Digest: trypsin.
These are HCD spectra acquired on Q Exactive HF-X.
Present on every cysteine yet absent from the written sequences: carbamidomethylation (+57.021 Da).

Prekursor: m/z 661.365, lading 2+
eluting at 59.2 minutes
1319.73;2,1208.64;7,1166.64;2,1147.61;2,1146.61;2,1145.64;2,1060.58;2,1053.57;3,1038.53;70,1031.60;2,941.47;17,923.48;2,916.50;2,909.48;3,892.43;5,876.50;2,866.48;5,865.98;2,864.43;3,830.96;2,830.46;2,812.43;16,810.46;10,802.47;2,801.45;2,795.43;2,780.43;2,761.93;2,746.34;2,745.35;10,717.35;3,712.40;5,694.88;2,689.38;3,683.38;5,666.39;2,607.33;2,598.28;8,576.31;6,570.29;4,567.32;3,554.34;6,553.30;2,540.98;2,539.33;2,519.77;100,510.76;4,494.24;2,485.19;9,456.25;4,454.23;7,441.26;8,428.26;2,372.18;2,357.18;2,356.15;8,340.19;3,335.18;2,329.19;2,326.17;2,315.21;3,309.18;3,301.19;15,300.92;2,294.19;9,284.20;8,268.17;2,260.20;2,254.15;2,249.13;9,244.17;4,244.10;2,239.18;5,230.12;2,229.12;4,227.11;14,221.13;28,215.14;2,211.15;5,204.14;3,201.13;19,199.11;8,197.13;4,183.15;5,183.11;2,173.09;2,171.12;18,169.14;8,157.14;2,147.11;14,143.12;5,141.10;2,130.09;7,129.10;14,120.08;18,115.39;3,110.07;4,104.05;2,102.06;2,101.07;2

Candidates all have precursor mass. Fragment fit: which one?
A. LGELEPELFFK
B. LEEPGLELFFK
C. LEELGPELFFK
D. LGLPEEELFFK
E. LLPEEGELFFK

Answer D: LGLPEEELFFK. Ion matches (b and y): 10 for A, 7 for B, 8 for C, 13 for D and 6 for E.

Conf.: 0.99
Ion assignments:
ion	m/z
Imm-E	102.06
Imm-F	120.08
y1-H2O	129.10
y1-NH3	130.09
a2	143.12
y1	147.11
b2	171.12
int. LP-CO	183.15
int. PE-CO	199.11
int. LP	211.15
int. PE	227.11
int. GLP	268.17
b3	284.20
y2	294.19
int. LPE	340.19
int. PEE	356.15
int. EEL	372.18
y3	441.26
int. PEEE	485.19
y8-H2O++	510.76
y8++	519.77
y4	554.34
y9++	576.31
int. PEEEL	598.28
y5	683.38
int. PEEELF	745.35
y6	812.43
y7	941.47
y8	1038.53
y10	1208.64